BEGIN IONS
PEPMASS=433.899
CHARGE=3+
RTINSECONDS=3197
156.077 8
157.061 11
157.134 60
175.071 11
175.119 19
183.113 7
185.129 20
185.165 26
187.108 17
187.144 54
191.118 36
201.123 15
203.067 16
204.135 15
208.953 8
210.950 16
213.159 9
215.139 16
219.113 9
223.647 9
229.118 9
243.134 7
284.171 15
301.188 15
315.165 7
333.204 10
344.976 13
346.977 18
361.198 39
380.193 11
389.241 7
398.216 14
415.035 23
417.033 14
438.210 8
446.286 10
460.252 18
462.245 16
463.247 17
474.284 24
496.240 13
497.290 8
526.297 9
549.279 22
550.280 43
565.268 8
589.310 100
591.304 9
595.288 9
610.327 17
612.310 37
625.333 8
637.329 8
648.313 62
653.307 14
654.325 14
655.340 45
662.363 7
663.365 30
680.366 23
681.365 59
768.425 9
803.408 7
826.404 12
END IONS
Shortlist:
1. RGFIDVDVNHK 99%
Elemental formula: C57H90N18O17
Calculated mass: 1298.6731 Da
Bond coverage: 7 of 10
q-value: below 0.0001
Protein: Uncharacterized protein aq_545 (aq_545, O66822)
Protein positions: 300-310
Species: Aquifex aeolicus
Order taken from the database: R1-F3, H10-K11
Peak annotations:
mz,ion
284.171,y(2)
333.204,a(3)
361.198,b(3)
398.216,y(3)
446.286,a(4)
474.284,b(4)
497.290,y(4)
589.310,b(5)
595.288,y(5)-NH3
612.310,y(5)
803.408,b(7)
826.404,y(7)

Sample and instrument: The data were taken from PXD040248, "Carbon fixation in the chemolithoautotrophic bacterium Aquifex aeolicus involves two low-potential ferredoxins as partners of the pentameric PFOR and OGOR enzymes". Sample origin: Aquifex aeolicus. Sample details: strain: VF5; material: cells; medium: SME mineral medium with thiosulfate under H2/CO2; time: late exponential phase; extract: total protein extract (5% SDS), S-Trap digestion. Protease for the digest: trypsin. Instrument and fragmentation method: Q Exactive, HCD.